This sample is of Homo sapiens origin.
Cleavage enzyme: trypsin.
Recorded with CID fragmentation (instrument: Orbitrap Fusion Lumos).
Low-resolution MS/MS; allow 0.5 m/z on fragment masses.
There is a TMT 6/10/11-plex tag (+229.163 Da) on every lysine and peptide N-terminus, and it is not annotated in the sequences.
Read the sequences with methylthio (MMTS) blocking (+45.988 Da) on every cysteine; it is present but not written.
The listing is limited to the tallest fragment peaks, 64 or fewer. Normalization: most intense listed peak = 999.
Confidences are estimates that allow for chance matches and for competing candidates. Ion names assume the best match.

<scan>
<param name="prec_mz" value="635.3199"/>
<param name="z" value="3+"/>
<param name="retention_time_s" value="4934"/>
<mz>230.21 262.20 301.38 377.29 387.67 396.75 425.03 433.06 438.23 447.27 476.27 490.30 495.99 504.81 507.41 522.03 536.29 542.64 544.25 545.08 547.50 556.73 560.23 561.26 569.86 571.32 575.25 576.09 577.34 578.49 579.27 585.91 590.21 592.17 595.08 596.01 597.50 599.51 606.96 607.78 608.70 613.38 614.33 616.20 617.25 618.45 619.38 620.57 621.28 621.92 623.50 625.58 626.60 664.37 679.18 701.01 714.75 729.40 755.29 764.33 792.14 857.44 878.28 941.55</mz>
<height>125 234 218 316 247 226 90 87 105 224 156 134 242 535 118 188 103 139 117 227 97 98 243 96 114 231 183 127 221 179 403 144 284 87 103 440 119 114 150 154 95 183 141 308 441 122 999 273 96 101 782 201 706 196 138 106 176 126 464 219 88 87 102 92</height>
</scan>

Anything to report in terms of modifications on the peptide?
No, there is none to report.

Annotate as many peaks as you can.
| m/z | ion |
|---|---|
| 504.81 | b8(2+) |
| 579.27 | b9(2+) |
| 377.29 | y3 |
| 262.20 | y2 |
| 577.34 | y5 |
| 301.38 | b1 |
| 664.37 | b11(2+) |
| 613.38 | y11(2+) |
| 476.27 | y4 |
| 556.73 | y10(2+) |

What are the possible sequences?
APPPSLTDCIGTVDSR
Estimated confidence: 99%

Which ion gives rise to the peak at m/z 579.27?
The m/z 579.27 peak is b9(2+), meaning the first 9 residues (APPPSLTDC), charge 2+.

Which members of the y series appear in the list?
y2, y3, y4, y5, y10 and y11.

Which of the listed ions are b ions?
b1, b8, b9 and b11.

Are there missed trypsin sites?
Zero missed sites.